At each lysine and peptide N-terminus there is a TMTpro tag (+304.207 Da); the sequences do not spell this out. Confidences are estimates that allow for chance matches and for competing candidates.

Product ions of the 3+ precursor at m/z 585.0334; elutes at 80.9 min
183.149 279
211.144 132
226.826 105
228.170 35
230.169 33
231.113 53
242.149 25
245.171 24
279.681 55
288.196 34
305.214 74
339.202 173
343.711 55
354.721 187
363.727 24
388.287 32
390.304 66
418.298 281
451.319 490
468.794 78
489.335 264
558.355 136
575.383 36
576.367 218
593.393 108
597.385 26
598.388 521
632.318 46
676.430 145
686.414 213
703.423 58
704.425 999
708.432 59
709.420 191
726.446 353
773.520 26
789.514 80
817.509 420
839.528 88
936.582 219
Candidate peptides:
1) IASQIPIQFK (0.65)
2) IASQIPLQFK (0.35)
The I/L forms fit the peaks equally well.
Peak annotations (top candidate): 704.425 b4, 598.388 y2, 451.319 y1, 817.509 b5, 726.446 y3, 418.298 b1, 183.149 internal IP-CO, 489.335 b2, 936.582 y5, 576.367 b3, 686.414 b4-H2O, 709.420 y3-NH3, 339.202 internal QIP, 676.430 a4, 558.355 b3-H2O, 211.144 internal IP, 839.528 y4, 789.514 a5, 468.794 y5 2+, 305.214 cleaved tag, 390.304 a1, 708.432 y3-H2O, 242.149 internal QI, 363.727 y3 2+

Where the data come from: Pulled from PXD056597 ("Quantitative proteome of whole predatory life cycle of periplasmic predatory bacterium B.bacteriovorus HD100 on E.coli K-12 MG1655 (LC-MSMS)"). The sample is from Bdellovibrio bacteriovorus HD100. Sample details: strain: HD100 and K-12 MG1655; material: cell pellet; genotype: wild type; medium: Ca/HEPES buffer. Digestion: trypsin. The data come from Orbitrap Fusion Lumos.